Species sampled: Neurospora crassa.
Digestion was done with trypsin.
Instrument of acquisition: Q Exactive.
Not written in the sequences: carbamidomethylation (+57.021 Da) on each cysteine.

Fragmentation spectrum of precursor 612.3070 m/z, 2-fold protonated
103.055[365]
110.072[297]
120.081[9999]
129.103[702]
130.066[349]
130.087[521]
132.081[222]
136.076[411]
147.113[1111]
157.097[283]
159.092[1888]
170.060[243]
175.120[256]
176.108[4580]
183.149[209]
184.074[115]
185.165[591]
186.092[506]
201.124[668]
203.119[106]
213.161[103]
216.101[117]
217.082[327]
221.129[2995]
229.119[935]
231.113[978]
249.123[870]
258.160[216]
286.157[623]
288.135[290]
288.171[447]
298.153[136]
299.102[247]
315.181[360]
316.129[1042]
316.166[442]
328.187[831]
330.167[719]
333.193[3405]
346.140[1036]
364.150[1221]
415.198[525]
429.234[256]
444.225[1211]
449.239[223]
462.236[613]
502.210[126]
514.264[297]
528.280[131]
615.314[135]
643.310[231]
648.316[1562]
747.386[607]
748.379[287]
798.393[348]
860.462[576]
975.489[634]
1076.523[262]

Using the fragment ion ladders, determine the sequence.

The precursor's neutral mass is 1222.599 Da, given m/z 612.3070 and charge 2+.

From a start of water plus a proton (19.018), the y ions read from the C-terminal end:
y1 147.113: +128.095 = K
y2 333.193: +186.080 = W
y3 462.236: +129.043 = E
y4 648.316: +186.080 = W
y5 747.386: +99.070 = V
y6 860.462: +113.076 = L/I
y7 975.489: +115.027 = D
y8 1076.523: +101.034 = T
Final y -> MH+: 147.08 = F

b ladder from the N-terminus, baseline proton = 1.007:
b2 249.123: +248.116 = a gap that could be F + T
b3 364.150: +115.027 = D

The matched peptide reads FTDLVWEWK and has a calculated mass of 1222.602 Da. Telling L from I takes more than these masses.

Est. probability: 0.99
Peak labels:
120.081 F immonium
129.103 y1-18
130.087 y1-17
147.113 y1
159.092 W immonium
185.165 int(LV-28)
201.124 int(DL-28)
213.161 int(LV)
217.082 int(TD)
221.129 a2
229.119 int(DL)
231.113 b2-18
249.123 b2
258.160 int(VW-28)
286.157 int(VW)
288.135 int(WE-28)
315.181 y2-18
316.129 int(WE)
316.166 y2-17
328.187 int(DLV)
330.167 int(TDL)
333.193 y2
346.140 b3-18
364.150 b3
415.198 int(VWE)
429.234 int(TDLV)
444.225 y3-18
462.236 y3
502.210 int(WEW)
514.264 int(DLVW)
528.280 int(LVWE)
648.316 y4
747.386 y5
860.462 y6
975.489 y7
1076.523 y8